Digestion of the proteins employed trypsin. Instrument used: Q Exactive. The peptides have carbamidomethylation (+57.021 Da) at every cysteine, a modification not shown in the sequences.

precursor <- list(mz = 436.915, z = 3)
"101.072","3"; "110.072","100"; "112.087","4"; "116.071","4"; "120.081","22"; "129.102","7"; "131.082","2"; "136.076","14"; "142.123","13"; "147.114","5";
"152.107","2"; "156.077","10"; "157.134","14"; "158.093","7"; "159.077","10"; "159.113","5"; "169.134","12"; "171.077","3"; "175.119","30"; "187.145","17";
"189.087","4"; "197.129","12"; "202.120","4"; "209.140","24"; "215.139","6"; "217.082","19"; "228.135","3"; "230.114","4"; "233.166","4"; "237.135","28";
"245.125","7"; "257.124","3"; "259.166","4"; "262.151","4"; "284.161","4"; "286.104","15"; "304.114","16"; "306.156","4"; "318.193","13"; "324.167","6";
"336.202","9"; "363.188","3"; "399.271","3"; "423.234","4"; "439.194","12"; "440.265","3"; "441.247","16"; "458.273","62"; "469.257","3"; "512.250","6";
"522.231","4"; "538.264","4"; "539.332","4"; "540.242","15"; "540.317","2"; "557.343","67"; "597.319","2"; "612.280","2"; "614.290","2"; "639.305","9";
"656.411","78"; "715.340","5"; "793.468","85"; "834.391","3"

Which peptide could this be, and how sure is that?
ITDSVHVVPVSR, probability 0.99

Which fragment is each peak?
175.119 = y1 +R | 262.151 = y2 +S | 458.273 = y4 +PV | 557.343 = y5 +V | 656.411 = y6 +V | 793.468 = y7 +H | 215.139 = b2 +IT | 158.093 = y1-17 | 245.125 = y2-17 | 440.265 = y4-18 | 441.247 = y4-17 | 539.332 = y5-18 | 540.317 = y5-17 | 197.129 = b2-18 | 187.145 = a2 | 189.087 = internal-TD-28 | 209.140 = internal-VH-28 | 217.082 = internal-TD | 237.135 = internal-VH | 284.161 = internal-PVS | 286.104 = internal-TDS-18 | 304.114 = internal-TDS | 306.156 = internal-SVH-18 | 324.167 = internal-SVH | 336.202 = internal-VHV | 423.234 = internal-SVHV | 439.194 = internal-DSVH | 110.072 = imm(H) | 112.087 = imm(R-17)